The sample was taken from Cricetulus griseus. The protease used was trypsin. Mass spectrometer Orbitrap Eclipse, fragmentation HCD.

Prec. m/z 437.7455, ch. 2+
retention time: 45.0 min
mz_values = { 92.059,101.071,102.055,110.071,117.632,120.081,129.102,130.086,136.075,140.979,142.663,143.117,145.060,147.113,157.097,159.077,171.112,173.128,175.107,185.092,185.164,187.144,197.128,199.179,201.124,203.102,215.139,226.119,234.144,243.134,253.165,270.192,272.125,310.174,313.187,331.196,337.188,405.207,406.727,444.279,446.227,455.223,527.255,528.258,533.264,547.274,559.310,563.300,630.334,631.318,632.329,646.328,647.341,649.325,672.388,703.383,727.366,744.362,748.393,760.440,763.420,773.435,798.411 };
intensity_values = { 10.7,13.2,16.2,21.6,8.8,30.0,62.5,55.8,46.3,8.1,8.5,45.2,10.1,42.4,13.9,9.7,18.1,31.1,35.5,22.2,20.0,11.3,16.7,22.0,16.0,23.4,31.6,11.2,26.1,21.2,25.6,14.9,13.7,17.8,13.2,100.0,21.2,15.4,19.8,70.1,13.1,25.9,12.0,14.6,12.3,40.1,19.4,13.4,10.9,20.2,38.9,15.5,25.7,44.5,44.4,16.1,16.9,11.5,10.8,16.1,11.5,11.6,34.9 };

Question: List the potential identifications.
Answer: TTLDPSLK
Confidence: firm, 99%
Runners-up: none

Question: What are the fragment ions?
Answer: 129.102 [y1-H2O] | 130.086 [y1-NH3] | 147.113 [y1] | 175.107 [a2] | 185.092 [b2-H2O] | 203.102 [b2] | 444.279 [y4] | 528.258 [b5] | 559.310 [y5] | 672.388 [y6] | 773.435 [y7]

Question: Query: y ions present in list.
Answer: y1, y4, y5, y6 and y7.